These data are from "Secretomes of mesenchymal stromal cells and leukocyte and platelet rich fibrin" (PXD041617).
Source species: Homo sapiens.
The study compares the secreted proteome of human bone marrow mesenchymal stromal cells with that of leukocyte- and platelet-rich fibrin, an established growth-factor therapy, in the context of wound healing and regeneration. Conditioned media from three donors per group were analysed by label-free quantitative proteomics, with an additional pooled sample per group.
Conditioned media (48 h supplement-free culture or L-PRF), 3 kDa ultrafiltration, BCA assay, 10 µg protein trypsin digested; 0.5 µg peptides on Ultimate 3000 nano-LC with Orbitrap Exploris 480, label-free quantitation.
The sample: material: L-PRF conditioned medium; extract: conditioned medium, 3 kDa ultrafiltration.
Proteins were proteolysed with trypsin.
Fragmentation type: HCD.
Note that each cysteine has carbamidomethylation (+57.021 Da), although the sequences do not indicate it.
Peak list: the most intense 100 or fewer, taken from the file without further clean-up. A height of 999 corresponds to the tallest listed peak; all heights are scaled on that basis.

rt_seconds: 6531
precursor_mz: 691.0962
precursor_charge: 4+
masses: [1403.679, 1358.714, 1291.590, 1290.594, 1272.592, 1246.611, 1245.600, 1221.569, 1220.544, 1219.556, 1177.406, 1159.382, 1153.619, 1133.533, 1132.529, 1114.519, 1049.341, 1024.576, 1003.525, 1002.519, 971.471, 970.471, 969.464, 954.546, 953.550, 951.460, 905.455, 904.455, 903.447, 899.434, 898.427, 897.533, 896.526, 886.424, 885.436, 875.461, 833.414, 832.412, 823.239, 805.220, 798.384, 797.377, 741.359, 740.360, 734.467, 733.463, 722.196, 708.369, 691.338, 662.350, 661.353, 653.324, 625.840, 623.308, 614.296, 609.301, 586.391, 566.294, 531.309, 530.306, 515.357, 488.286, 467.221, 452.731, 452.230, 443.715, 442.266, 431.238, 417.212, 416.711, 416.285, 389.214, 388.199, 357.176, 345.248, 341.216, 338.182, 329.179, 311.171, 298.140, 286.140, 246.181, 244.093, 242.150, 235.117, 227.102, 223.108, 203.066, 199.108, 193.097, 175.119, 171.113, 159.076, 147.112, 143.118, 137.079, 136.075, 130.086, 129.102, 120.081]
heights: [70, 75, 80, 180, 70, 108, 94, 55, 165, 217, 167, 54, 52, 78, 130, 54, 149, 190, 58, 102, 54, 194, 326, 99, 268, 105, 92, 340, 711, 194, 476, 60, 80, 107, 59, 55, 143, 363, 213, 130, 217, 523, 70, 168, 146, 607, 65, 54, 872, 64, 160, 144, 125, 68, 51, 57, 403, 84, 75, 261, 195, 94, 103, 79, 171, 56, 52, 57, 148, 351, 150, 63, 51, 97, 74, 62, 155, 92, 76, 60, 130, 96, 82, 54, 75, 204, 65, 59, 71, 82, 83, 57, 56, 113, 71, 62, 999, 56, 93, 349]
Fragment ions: y1 +R = 175.119; y2 +Y = 338.182; y3 +E = 467.221; y4 +V = 566.294; y5 +S = 653.324; y6 +S = 740.360; y7 +G = 797.377; y8 +T = 898.427; y9 +A = 969.464; y10 +Y = 1132.529; y11 +S = 1219.556; y12 +A = 1290.594; y13 +L = 1403.679; b2 +HP = 235.117; b4 +PV = 431.238; b5 +V = 530.306; b6 +M = 661.353; b7++ +N = 388.199; b8 +G = 832.412; b8++ = 416.711; b9 +A = 903.447; b9++ = 452.230; b10 +V = 1002.519; b13 +ADG = 1245.600; b13++ = 623.308; y9-H2O = 951.460; y10-H2O = 1114.519; y12-H2O = 1272.592; b9-H2O = 885.436; b9-NH3 = 886.424; b9-NH3++ = 443.715; b13-H2O++ = 614.296; a9 = 875.461; int(AV-CO) = 143.118; int(AS) = 159.076; int(AV) = 171.113; int(AVA) = 242.150; int(ADG) = 244.093; int(VAD) = 286.140; int(AVAD) = 357.176; immonium Y = 136.075; immonium Y iso1 = 137.079; b8++ iso1 = 417.212; b9++ iso1 = 452.731; b5 iso1 = 531.309; y6 iso1 = 741.359; y7 iso1 = 798.384; b8 iso1 = 833.414; y8 iso1 = 899.434; b9 iso1 = 904.455; b9 iso2 = 905.455; y9 iso1 = 970.471; y9 iso2 = 971.471; b10 iso1 = 1003.525; y10 iso1 = 1133.533; b13 iso1 = 1246.611; y12 iso1 = 1291.590
Call: HPPVVMNGAVADGILASYATGSSVEYR
Match confidence: 99%
Modified residues: none
Elemental formula: C121H189N33O39S
Explained intensity: 60%
Protein: Coagulation factor XIII B chain (F13B, P05160)
Order not fixed by the main ion series: H1-P2, P3-V4, A11-G13